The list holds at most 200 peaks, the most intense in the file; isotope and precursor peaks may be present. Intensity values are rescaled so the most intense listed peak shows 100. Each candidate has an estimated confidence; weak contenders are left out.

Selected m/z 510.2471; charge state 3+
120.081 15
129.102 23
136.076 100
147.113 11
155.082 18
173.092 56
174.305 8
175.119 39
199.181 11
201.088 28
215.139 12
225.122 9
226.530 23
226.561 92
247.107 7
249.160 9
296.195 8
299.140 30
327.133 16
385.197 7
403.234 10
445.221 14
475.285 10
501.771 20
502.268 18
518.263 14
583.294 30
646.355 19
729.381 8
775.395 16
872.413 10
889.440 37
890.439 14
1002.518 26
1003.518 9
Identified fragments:
Imm-Y: 136.076
a2: 173.092
y1: 175.119
b2: 201.088
int. YY-28: 299.140
int. YY: 327.133
y3: 403.234
y7(2+): 445.221
y8(2+): 501.771
y8(2+) 13C: 502.268
y4: 518.263
y9(2+): 583.294
y5: 646.355
y6: 775.395
y7-17: 872.413
y7: 889.440
y7 13C: 890.439
y8: 1002.518
y8 13C: 1003.518
Candidates:
- AEYYLNEKDLDR - 99%
Modifications: none; Molecular formula: C67H101N17O24; Theoretical neutral mass: 1527.7205 Da; Precursor error: -0.7 ppm; Share of listed intensity explained: 65%; Backbone bonds with an ion: 9 of 11; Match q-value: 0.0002; From protein: MICOS complex subunit MIC60 (FOMPIDRAFT_1023149, S8EEK0); Order not shown by the fragments: A1-E2, L10-D11

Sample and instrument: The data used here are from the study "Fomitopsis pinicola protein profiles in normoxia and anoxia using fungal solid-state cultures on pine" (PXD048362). Taxon: Fomitopsis pinicola. Digest: trypsin. The mass spectrometer was Orbitrap Exploris 480.